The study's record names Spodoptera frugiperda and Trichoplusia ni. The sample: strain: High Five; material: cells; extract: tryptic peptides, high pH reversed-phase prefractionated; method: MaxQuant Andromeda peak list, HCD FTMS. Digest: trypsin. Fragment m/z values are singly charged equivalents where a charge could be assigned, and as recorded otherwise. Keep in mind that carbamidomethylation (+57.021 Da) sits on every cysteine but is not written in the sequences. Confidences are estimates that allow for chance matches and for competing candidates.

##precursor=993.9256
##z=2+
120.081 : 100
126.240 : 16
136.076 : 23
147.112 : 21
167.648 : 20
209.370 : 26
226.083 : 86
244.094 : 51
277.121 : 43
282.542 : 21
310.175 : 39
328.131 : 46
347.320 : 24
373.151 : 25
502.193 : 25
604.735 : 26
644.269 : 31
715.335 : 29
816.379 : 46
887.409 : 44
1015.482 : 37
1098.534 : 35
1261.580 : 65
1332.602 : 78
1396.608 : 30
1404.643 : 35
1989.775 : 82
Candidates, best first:
#1 ENFEAAYM[+15.9949]QATEEFYK (0.99)
PTMs: oxidation on M8; Formula: C89H123N19O31S; Calculated mass: 1985.8353 Da; Precursor mass error: +0.7 ppm; Explained intensity: 63%; Observed mass: 1985.837 Da; Residues whose order the peaks leave open: E1-N2, F3-A5, A6-M8, E12-F14
Interpreted peaks:
147.11,y1
310.18,y2
715.34,y5
816.38,y6
887.41,y7
1015.48,y8
1396.61,y11
244.09,b2
1261.58,y10-64
226.08,b2-18
373.15,b3-18
502.19,b4-18
644.27,b6-18
277.12,FE internal
120.08,Imm-F
136.08,Imm-Y